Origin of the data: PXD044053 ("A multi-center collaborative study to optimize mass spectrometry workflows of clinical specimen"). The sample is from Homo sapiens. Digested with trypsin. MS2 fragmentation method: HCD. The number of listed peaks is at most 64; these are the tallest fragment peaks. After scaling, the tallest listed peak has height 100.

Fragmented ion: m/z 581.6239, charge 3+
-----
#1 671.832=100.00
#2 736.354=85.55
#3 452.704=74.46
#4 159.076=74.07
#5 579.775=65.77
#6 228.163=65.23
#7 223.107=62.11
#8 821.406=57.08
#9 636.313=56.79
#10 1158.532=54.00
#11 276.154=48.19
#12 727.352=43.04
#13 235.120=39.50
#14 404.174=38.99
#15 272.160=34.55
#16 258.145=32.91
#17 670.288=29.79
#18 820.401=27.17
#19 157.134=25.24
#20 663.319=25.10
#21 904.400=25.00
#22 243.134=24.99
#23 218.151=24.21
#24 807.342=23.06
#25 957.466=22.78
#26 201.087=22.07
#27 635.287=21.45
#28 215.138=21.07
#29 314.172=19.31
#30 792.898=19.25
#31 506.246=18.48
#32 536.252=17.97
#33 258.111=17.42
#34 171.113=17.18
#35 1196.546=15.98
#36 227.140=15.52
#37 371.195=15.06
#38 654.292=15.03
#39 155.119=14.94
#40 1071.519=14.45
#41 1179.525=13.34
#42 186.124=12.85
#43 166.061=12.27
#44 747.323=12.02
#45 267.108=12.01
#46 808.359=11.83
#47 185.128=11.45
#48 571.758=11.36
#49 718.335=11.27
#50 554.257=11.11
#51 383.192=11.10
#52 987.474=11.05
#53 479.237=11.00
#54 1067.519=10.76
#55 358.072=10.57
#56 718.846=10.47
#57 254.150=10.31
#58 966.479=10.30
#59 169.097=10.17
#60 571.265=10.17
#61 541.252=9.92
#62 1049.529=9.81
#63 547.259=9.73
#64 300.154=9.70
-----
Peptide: TGLEAISNHK(cam)ETEEK
Estimated confidence: good, 90%
Formula: C72H119N21O29
Share of listed intensity explained: 61%
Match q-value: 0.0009
Protein: SPARC-like protein 1 (SPARCL1, Q14515)
Protein positions: 300-314
Observed mass: 1741.850 Da
Residues whose order the peaks leave open: T12-E13, E14-K15
Fragment annotation: 157.134 (AI-CO internal) | 159.076 (b2) | 171.113 (GL internal) | 185.128 (AI internal) | 201.087 (EA internal) | 215.138 (LE-CO internal) | 243.134 (LE internal) | 254.150 (b3-H2O) | 258.145 (y2-H2O) | 272.160 (b3) | 276.154 (y2) | 300.154 (GLE internal) | 314.172 (LEA internal) | 371.195 (GLEA internal) | 383.192 (b4-H2O) | 479.237 (y7++) | 506.246 (y4) | 536.252 (y8++) | 571.265 (y9-NH3++) | 579.775 (y9++) | 635.287 (y5) | 636.313 (y10++) | 663.319 (y11-NH3++) | 671.832 (y11++) | 727.352 (y12-H2O++) | 736.354 (y12++) | 792.898 (y13++) | 820.401 (y6) | 821.406 (y14++) | 957.466 (y7) | 1071.519 (y8) | 1158.532 (y9)